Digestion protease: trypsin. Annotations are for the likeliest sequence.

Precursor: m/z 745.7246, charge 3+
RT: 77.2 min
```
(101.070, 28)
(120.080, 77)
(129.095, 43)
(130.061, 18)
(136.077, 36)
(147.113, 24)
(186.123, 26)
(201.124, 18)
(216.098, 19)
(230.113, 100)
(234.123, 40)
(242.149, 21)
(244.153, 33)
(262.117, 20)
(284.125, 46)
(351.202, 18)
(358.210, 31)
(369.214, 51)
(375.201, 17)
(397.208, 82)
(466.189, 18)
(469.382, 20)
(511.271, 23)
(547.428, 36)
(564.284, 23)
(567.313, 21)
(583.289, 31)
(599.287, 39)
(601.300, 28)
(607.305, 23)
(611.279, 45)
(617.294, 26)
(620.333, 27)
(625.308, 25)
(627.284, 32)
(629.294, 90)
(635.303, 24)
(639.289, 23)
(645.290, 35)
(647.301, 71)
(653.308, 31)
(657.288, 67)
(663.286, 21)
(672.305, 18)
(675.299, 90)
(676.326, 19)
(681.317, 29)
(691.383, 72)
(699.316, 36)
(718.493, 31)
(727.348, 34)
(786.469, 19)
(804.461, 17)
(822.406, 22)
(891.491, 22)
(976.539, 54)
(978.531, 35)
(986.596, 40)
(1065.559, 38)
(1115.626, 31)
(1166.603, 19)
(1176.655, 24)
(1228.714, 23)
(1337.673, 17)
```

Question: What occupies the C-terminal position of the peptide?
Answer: K, lysine.

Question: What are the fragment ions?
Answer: 147.11 y1 +K, 358.21 y3 +NP, 620.33 y5 +YV, 691.38 y6 +A, 804.46 y7 +I, 891.49 y8 +S, 978.53 y9 +S, 1065.56 y10 +S, 1166.60 y11 +T, 1337.67 y13 +GN, 976.54 y19^2+, 284.13 b3 +[+42.0106]-SGP, 397.21 b4 +I, 567.31 b6 +IG, 369.21 a4, 242.15 internal GIA, 120.08 Imm-F, 136.08 Imm-Y

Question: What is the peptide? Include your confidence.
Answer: [+42.0106]-SGPIIGIAFGNTSSSIAYVNPK
Certainty: very high, 99%
Alternatives: -

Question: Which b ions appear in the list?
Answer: b3, b4 and b6.

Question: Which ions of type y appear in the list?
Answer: y1, y3, y5, y6, y7, y8, y9, y10, y11, y13 and y19.

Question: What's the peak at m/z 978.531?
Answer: What appears at m/z 978.531 is y9, namely the last 9 residues (SSIAYVNPK), charge 1+.

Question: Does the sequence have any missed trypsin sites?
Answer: No site was missed.